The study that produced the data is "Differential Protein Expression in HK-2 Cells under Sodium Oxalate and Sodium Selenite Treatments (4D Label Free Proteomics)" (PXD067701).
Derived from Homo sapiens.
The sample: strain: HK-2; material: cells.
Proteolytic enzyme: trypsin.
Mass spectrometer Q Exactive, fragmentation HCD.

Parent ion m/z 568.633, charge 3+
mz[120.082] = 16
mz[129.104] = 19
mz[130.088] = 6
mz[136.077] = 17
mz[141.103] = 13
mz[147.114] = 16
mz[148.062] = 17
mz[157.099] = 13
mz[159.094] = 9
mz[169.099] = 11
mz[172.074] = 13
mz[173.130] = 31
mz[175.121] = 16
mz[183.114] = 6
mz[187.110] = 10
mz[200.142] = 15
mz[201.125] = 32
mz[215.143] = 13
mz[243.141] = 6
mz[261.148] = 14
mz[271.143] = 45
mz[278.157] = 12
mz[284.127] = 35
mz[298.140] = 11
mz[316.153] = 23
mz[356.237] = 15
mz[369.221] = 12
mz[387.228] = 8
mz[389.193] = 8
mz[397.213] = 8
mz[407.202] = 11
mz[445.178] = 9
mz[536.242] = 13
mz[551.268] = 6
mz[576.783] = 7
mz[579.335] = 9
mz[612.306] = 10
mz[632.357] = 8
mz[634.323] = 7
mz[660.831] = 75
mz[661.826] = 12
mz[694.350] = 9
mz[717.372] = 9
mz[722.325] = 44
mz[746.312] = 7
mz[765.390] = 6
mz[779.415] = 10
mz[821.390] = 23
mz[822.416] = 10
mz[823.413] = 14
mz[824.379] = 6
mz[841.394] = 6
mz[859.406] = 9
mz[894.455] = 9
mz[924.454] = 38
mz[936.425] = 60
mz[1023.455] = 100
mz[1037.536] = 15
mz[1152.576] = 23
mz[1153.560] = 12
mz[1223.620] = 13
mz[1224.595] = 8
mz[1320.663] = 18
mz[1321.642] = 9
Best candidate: VGNLPADITEDEFKR - almost certain
Mods: none
Explained intensity: 36%
Backbone bonds with an ion: 11 of 14
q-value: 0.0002
Species: Homo sapiens
Specificity: one end was not made by the enzyme
Ions assigned:
y11^2	660.831
b3	271.143
y7	924.454
internal-PAD	284.127
y9	1152.576
a2	129.104
y11	1320.663
F immonium	120.082
y1	175.121
y8	1037.536
y6	823.413
y10	1223.620
b2	157.099
y10^2	612.306
y5	694.350
y4	579.335
y12^2	717.372
internal-LPAD	397.213
y9^2	576.783
b14^2	765.390